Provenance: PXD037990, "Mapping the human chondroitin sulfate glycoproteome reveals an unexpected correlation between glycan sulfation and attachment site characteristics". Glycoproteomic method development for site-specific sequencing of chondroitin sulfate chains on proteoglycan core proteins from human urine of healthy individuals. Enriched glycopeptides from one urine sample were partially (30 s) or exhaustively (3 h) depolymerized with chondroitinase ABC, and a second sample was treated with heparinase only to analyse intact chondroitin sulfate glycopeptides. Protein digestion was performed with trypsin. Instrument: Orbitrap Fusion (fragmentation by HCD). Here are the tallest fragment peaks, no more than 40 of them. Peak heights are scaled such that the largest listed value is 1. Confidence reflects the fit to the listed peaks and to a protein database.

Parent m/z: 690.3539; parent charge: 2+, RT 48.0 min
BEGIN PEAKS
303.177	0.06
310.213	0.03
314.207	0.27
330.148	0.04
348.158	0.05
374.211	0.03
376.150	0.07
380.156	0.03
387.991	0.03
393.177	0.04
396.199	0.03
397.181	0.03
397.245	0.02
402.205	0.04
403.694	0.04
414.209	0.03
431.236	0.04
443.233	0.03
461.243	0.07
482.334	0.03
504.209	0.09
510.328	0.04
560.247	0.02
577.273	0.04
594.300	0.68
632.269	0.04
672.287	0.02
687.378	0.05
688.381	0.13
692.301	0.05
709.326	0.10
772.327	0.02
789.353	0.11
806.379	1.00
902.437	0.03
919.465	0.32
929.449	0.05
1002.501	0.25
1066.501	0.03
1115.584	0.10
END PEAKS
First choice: SLLM[Oxidation]LPDYQQR (0.99)
Molecular formula: C60H98N16O19S; Calculated monoisotopic mass: 1378.6915 Da; Precursor mass error: +1.3 ppm; Observed mass: 1378.693 Da; Residues whose order the peaks leave open: S1-L3, Q10-R11
Ion assignments: y2 (303.177), b3 (314.207), int LLM[Oxidation] (374.211), int PDY (376.150), b4-CH4SO (397.245), y6++ (403.694), y3-NH3 (414.209), y3 (431.236), b4-H2O (443.233), b4 (461.243), int PDYQ (504.209), b5-CH4SO (510.328), y4-NH3 (577.273), y4 (594.300), int PDYQQ (632.269), y5-NH3 (692.301), y5 (709.326), y6-NH3 (789.353), y6 (806.379), y7-NH3 (902.437), y7 (919.465), y8-CH4SO (1002.501), y8 (1066.501), y9-CH4SO (1115.584)